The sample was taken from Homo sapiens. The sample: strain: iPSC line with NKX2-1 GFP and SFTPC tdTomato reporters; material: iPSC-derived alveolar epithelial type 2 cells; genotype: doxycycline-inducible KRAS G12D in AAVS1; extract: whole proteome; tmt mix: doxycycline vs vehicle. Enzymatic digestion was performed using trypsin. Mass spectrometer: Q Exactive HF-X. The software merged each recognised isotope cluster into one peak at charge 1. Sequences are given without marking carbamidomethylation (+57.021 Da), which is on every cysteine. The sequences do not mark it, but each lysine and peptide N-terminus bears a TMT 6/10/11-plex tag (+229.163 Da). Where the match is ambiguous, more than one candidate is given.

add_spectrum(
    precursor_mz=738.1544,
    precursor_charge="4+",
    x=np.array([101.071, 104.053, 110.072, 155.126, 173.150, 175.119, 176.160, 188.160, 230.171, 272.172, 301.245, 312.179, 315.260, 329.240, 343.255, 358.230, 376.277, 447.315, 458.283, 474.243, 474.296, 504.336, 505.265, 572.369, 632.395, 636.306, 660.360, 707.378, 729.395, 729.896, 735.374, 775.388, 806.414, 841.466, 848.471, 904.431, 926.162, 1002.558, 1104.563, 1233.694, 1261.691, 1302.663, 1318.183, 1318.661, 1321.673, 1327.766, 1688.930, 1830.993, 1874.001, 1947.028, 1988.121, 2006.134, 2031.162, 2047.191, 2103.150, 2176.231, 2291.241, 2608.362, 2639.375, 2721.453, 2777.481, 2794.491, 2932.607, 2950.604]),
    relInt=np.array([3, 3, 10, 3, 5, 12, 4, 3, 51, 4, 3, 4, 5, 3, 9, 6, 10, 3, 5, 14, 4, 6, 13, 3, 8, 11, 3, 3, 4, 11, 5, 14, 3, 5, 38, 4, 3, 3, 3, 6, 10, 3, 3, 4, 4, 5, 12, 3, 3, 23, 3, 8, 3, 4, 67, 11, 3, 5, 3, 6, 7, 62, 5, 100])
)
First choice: LMGEDEKPAAKEN[Deamidated]SEGAGAK
How sure: 0.95
Formula: C115[13C]16H217N27[15N]4O42S; Theoretical neutral mass: 2948.5936 Da; Matched intensity: 28%; Bond coverage: 11 of 19; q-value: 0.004; Order taken from the database: G3-E4, P8-N13, S14-E15, G16-A17
Fragment assignments:
cleaved tag	230.171
y7	848.471
b5	775.388
y13	1688.930
y1	376.277
b7	1261.691
b1	343.255
y5	632.395
y3	504.336
a7	1233.694
a1	315.260
b6	904.431
b2	474.296
y2	447.315
b4	660.360
imm M	104.053